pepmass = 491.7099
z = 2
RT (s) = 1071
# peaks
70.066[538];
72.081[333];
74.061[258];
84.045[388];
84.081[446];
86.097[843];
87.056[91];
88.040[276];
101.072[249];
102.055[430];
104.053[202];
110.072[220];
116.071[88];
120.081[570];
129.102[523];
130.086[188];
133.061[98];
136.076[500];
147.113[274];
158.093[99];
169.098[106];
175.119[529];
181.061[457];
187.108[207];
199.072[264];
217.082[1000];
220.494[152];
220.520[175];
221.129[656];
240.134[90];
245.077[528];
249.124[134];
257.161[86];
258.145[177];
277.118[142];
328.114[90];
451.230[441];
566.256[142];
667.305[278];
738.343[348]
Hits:
1. DEATDFER (confidence 0.99)
PTMs: none; Error: +1.3 ppm; Matched intensity: 42%; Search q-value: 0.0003; Source protein: 60S ribosomal protein L14, putative (PF3D7_1431700, Q8ILE8); Position in protein: 121-128
Matched peaks: 74.061 -> imm(T), 84.045 -> imm(E-H2O), 88.040 -> a1, 102.055 -> imm(E), 120.081 -> imm(F), 158.093 -> y1-NH3, 175.119 -> y1, 217.082 -> a2, 245.077 -> b2, 451.230 -> y3, 566.256 -> y4, 667.305 -> y5, 738.343 -> y6

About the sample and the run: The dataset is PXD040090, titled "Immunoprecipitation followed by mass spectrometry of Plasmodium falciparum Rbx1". Derived from Plasmodium falciparum 3D7. Proteolysis: trypsin. Acquisition details: instrument Q Exactive HF, fragmentation HCD.